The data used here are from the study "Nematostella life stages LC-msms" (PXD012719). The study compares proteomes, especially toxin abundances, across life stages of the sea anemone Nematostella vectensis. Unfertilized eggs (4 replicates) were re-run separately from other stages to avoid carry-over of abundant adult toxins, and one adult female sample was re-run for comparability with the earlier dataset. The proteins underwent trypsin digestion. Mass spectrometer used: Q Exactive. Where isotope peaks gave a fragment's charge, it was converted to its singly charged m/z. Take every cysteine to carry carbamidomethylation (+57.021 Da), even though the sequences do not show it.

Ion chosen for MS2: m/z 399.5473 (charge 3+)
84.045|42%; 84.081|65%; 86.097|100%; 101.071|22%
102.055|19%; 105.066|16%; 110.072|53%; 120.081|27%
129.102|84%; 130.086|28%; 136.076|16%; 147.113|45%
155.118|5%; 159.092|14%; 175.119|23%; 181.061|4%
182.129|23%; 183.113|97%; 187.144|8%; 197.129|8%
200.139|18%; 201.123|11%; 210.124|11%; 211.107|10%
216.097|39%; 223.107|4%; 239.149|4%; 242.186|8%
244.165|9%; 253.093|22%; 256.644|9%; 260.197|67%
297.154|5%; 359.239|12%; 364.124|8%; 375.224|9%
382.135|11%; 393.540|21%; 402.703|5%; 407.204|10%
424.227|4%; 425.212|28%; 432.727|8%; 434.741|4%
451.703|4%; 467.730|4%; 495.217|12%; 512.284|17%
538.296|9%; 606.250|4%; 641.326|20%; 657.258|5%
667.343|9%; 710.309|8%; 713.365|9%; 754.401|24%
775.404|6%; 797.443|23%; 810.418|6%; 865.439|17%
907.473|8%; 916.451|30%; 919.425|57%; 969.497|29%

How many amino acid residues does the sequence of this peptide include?
10 residues long.

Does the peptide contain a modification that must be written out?
Modifications to report: none.

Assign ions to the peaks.
imm E-H2O (84.045), imm K-NH3 (84.081), imm L/I (86.097), a1 (101.071), imm E (102.055), imm H (110.072), y1-H2O (129.102), y1-NH3 (130.086), y1 (147.113), a2 (200.139), b2-H2O (210.124), b2-NH3 (211.107), SQ internal (216.097), y2-H2O (242.186), HD internal (253.093), y4++ (256.644), y2 (260.197), b3-H2O (297.154), EHD-H2O internal (364.124), y3 (375.224), EHD internal (382.135), p-H2O+++ (393.540), b7-H2O++ (402.703), b4-H2O (425.212), y7-H2O++ (432.727), IEHD internal (495.217), y4 (512.284), b5-H2O (538.296), y5 (641.326), b6-H2O (667.343), y6 (754.401), y7-NH3 (865.439), b8-H2O (919.425), y8 (969.497)

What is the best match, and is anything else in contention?
QVSQIEHDLK
How sure: 0.99

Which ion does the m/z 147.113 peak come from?
That's y1 at m/z 147.113, in other words the last residue (K), charge 1+.